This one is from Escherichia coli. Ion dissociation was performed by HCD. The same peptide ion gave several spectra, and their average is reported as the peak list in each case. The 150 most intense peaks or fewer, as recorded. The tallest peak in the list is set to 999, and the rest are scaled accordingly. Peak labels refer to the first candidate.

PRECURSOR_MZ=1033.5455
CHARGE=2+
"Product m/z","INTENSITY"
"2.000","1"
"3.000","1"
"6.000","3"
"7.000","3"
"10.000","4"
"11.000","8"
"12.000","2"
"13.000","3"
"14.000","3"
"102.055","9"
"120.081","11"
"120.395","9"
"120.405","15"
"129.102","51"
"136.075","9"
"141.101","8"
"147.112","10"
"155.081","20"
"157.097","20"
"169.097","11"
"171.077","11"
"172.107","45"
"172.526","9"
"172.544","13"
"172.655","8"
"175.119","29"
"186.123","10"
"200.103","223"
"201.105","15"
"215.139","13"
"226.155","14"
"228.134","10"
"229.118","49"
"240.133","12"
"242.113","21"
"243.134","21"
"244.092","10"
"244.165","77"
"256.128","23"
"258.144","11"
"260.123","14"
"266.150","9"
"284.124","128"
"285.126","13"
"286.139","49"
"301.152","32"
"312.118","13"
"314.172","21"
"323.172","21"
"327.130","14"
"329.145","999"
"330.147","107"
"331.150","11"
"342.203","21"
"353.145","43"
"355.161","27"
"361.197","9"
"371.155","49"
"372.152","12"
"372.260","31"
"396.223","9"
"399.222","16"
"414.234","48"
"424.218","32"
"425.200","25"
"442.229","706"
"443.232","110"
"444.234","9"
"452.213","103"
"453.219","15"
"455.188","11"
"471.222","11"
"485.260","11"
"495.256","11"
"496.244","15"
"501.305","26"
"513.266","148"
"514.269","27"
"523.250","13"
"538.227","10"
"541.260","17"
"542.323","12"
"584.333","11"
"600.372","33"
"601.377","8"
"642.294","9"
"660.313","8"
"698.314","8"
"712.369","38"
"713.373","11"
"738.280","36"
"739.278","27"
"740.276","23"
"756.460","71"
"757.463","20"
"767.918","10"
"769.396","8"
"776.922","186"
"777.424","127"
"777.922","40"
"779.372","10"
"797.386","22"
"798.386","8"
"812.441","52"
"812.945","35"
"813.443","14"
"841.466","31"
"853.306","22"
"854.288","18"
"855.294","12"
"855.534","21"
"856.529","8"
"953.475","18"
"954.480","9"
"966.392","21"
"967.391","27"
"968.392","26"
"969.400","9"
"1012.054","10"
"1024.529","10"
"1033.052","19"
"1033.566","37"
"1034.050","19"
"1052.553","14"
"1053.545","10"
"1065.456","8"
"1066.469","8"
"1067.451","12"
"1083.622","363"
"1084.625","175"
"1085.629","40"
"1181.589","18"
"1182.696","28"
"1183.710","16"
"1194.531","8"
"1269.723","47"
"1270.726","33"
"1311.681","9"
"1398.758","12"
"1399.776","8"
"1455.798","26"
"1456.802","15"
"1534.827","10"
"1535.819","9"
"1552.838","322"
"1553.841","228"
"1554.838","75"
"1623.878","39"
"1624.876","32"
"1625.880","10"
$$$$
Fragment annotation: 147.11 is y1 +K, 244.17 is y2 +P, 372.26 is y3 +K, 501.31 is y4 +E, 600.37 is y5 +V, 756.46 is y7 +GV, 855.53 is y8 +V, 1083.62 is y10 +PM, 1182.70 is y11 +V, 1269.72 is y12 +S, 1398.76 is y13 +E, 1455.80 is y14 +G, 1552.84 is y15 +P, 776.92 is y15^2, 1623.88 is y16 +A, 812.44 is y16^2, 157.10 is b2 +GV, 226.16 is y2-H2O, 1534.83 is y15-H2O, 767.92 is y15-H2O^2, 312.12 is b3-H2O, 425.20 is b4-H2O, 496.24 is b5-H2O, 129.10 is a2, 284.12 is int PGE, 355.16 is int APGE, 371.16 is int PGES, 102.06 is Imm-E, 285.13 is int PGE+i, 372.15 is int PGES+i, 601.38 is y5+i, 757.46 is y7+i, 777.42 is y15^2+i, 777.92 is y15^2+2i, 812.95 is y16^2+i, 813.44 is y16^2+2i, 856.53 is y8+i, 1084.63 is y10+i, 1085.63 is y10+2i, 1183.71 is y11+i, 1270.73 is y12+i, 1399.78 is y13+i, 1456.80 is y14+i, 1535.82 is y15-H2O+i, 1553.84 is y15+i, 1554.84 is y15+2i, 1624.88 is y16+i, 1625.88 is y16+2i
Assignment: GVE(+43.99)LAPGESVPMVGVVEKPK, probability 99%
Calculated mass: 2065.0765 Da
Bonds covered: 15 of 19